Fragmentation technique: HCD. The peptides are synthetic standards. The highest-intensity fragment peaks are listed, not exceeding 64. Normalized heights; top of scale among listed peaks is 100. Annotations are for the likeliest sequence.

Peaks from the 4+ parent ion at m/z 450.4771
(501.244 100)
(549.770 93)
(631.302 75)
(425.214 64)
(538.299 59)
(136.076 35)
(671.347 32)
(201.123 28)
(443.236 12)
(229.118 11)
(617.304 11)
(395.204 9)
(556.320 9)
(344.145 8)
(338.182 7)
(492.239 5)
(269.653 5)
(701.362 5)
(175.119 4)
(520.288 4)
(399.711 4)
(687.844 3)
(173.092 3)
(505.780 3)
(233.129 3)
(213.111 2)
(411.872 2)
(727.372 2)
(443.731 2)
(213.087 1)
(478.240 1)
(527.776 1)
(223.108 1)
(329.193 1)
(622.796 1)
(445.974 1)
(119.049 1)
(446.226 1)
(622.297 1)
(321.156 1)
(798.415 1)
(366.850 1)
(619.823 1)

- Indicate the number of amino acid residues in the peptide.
  It contains 14 residues.

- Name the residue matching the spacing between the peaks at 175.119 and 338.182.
  Gap 163.063: tyrosine (Y), residue mass 163.063.

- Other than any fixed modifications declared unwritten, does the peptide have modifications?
  No, nothing to report.

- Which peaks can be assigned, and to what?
  136.08: immonium Y
175.12: y1
201.12: internal LS
213.09: internal PD
213.11: y3^2
269.65: y4^2
321.16: y2-17
338.18: y2
366.85: b9^3
395.20: b6^2
399.71: y6^2
425.21: y3
443.73: b7^2
445.97: parent-18^4
446.23: parent-17^4
492.24: b8-18^2
501.24: b8^2
520.29: y4-18
538.30: y4
549.77: b9^2
622.30: b10-18^2
622.80: b10-18^2+i
631.30: b10^2
687.84: b11^2
701.36: y5
798.42: y6

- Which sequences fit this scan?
  RYRSPEPDPYLSYR
Confidence: 99%
Other contenders: none close

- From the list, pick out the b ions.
  b6, b7, b8, b9, b10 and b11.